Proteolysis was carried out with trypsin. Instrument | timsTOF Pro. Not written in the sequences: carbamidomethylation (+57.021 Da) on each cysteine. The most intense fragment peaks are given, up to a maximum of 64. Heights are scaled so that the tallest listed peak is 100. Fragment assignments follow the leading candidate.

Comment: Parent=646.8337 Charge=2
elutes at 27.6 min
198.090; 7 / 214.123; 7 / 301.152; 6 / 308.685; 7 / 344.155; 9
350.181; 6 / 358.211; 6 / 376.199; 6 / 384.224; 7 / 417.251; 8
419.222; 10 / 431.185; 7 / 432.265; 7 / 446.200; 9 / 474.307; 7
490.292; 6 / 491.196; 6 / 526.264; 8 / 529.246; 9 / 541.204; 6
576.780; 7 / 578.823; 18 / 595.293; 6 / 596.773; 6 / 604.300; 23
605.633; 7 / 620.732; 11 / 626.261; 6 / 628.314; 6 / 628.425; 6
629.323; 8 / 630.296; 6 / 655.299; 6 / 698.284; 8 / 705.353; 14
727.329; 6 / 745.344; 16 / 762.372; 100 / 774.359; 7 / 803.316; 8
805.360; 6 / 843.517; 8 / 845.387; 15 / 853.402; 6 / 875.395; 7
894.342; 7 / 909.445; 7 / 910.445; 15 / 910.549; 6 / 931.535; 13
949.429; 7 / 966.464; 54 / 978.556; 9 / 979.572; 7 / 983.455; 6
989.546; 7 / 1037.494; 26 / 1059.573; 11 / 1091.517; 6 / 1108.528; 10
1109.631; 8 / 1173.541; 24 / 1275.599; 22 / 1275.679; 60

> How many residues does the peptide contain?
14 residues in total.

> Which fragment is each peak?
344.16: int. GTNA, 384.22: b5, 419.22: y4, 604.30: y6, 705.35: y7, 745.34: y8-NH3, 762.37: y8, 909.45: y9, 949.43: y10-NH3, 966.46: y10, 1037.49: y11, 1091.52: y12-NH3, 1108.53: y12

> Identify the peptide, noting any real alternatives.
ALAAGFGTNANASK
Confidence: firm, 99%